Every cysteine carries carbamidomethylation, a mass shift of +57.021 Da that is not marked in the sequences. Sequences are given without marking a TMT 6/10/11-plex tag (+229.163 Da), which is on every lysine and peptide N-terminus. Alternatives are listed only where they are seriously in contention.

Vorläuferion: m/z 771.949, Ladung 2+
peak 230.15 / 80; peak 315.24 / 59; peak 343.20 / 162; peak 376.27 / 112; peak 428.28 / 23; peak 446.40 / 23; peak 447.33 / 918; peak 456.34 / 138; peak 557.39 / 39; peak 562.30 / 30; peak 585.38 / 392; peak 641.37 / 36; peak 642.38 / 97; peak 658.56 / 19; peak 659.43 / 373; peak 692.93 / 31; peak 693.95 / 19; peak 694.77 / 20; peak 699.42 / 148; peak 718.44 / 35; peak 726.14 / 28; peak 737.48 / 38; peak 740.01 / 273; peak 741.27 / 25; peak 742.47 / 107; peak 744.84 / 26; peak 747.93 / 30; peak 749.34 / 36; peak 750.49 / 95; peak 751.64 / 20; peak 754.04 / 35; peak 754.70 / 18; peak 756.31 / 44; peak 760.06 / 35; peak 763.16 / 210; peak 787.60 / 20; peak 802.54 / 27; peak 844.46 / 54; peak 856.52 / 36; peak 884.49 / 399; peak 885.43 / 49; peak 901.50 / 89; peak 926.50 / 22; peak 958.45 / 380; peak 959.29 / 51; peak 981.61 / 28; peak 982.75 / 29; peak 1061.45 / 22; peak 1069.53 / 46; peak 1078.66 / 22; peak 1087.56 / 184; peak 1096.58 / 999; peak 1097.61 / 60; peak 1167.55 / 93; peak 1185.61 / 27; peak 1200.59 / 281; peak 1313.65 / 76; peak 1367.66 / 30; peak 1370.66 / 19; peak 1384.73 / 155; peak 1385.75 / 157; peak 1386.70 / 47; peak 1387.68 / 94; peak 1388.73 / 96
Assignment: LLEGGANPDAK
ID confidence: 0.99
Modified residues: only the fixed ones
Formula: C62[13C]8H117N15[15N]2O21
Backbone bonds with an ion: 9 of 10
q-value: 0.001
Taxon: Homo sapiens
Marked peaks:
376.27  y(1)
447.33  y(2)
562.30  y(3)
659.43  y(4)
844.46  y(6)
901.50  y(7)
958.45  y(8)
1087.56  y(9)
1200.59  y(10)
343.20  b(1)
456.34  b(2)
585.38  b(3)
642.38  b(4)
699.42  b(5)
884.49  b(7)
981.61  b(8)
1096.58  b(9)
1167.55  b(10)
641.37  y(4)-18
756.31  y(5)-17
1069.53  y(9)-18
1078.66  b(9)-18
315.24  a(1)
428.28  a(2)
557.39  a(3)
742.47  a(6)
856.52  a(7)
763.16  precursor-18^2
885.43  b(7) 13C
959.29  y(8) 13C
1097.61  b(9) 13C

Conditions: The sample derives from Homo sapiens. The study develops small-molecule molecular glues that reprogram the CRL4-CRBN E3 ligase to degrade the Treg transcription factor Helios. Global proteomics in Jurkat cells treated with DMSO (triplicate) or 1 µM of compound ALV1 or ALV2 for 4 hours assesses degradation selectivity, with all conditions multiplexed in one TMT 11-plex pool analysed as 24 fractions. The sample: run type: fraction series; strain: Jurkat; material: cells; health: T-cell acute lymphoblastic leukemia cell line; time: 4 hours; tmt channels: vehicle (DMSO) x3, ALV1 1 µM, ALV2 1 µM; fraction: 4. Proteolysis: trypsin. Setup: Orbitrap Fusion Lumos, CID. MS2 resolution: low (0.5 m/z tolerance).